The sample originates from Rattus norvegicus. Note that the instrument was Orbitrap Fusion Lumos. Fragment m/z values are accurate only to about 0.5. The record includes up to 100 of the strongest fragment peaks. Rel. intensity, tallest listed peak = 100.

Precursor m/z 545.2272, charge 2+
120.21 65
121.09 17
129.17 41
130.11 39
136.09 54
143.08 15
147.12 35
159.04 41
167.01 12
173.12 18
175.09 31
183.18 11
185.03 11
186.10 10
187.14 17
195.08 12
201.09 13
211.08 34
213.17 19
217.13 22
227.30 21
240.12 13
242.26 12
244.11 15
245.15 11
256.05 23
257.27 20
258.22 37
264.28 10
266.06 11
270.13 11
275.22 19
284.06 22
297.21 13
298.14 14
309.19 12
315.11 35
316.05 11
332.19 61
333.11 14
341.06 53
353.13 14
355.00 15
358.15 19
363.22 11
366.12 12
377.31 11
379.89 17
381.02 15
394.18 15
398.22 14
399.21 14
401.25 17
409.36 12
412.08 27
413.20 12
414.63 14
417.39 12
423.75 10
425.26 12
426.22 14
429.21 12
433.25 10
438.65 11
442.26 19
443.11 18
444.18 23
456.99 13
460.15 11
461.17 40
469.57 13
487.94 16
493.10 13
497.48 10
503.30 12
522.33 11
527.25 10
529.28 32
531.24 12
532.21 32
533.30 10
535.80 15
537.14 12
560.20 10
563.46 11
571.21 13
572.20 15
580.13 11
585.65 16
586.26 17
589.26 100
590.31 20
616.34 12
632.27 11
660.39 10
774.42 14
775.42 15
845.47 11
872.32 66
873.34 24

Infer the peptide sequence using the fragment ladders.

With m/z 545.2272 and charge 2+, the precursor has a neutral mass of 1088.440 Da.

In the y series, reading runs from the C-terminus and begins at water plus a proton (19.018):
y1 147.12: +128.10 = K/Q
y2 275.22: +128.10 = K/Q
y3 332.19: +56.97 = G
y4 461.17: +128.98 = E
y5 532.21: +71.04 = A
y6 589.26: +57.05 = G
y7 775.42: +186.16 = W
Difference between MH+ and the last y ion: 314.03 = a mass that would fit K/Q + W

Combined: <314.03>WGAEG(K/Q)(K/Q). These steps give only the mass of each gap.

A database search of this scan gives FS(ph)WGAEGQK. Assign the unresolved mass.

314.03: FS(ph), 314.067 by calculation
The whole peptide comes to 1088.433 Da, against 1088.440 measured.

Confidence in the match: 0.99
Assignments: 147.12 y1 | 275.22 y2 | 332.19 y3 | 461.17 y4 | 532.21 y5 | 589.26 y6 | 775.42 y7 | 315.11 b2 | 129.17 y1-H2O | 444.18 y4-NH3 | 217.13 b2-H3PO4 | 460.15 b4-H3PO4 | 531.24 b5-H3PO4 | 159.04 immonium W | 533.30 y5 M+1 | 590.31 y6 M+1